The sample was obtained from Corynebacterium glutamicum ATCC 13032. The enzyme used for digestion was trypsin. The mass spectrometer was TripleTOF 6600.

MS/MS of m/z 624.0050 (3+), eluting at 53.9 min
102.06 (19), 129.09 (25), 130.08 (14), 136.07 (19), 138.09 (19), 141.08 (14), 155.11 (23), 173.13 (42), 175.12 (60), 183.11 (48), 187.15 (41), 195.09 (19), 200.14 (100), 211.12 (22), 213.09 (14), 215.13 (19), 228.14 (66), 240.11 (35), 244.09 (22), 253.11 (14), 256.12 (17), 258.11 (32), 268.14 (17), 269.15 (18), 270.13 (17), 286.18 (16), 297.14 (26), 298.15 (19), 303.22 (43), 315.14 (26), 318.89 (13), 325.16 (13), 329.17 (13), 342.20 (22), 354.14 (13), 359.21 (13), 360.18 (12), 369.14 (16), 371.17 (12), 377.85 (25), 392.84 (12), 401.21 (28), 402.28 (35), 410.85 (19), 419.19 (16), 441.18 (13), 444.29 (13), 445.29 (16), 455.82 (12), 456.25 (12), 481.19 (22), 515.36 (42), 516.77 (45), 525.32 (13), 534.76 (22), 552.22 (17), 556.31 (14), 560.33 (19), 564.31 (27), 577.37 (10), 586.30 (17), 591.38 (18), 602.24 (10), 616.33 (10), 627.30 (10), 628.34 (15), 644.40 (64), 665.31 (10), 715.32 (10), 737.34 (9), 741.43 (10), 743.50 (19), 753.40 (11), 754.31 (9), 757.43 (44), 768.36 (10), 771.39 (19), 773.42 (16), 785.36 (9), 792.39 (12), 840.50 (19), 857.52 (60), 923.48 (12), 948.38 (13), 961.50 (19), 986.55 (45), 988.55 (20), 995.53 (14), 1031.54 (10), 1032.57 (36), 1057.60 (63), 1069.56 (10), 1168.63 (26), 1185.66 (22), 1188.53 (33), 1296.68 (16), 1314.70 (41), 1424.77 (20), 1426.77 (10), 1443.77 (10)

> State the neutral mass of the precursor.
(m/z − 1.00728) × 3 = 1868.993 Da.

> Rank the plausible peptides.
NLSIQEQAENVELVKR (prob. 0.99)

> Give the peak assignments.
| m/z | ion |
|---|---|
| 175.12 | y1 |
| 200.14 | a2 |
| 228.14 | b2 |
| 303.22 | y2 |
| 402.28 | y3 |
| 515.36 | y4 |
| 556.31 | b5 |
| 644.40 | y5 |
| 840.50 | y7-NH3 |
| 857.52 | y7 |
| 986.55 | y8 |
| 1057.60 | y9 |
| 1168.63 | y10-NH3 |
| 1185.66 | y10 |
| 1296.68 | y11-H2O |
| 1314.70 | y11 |
| 1424.77 | y12-H2O |

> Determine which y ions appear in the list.
y1, y2, y3, y4, y5, y7, y8, y9, y10 and y11.

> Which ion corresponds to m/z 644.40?
m/z 644.40: y5, the last 5 residues (ELVKR), charge 1+.

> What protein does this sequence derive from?
Inosine-5'-monophosphate dehydrogenase (guaB, Q8NSR5), residues 86 to 101.

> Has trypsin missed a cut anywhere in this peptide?
1, on the C-terminal side of K15.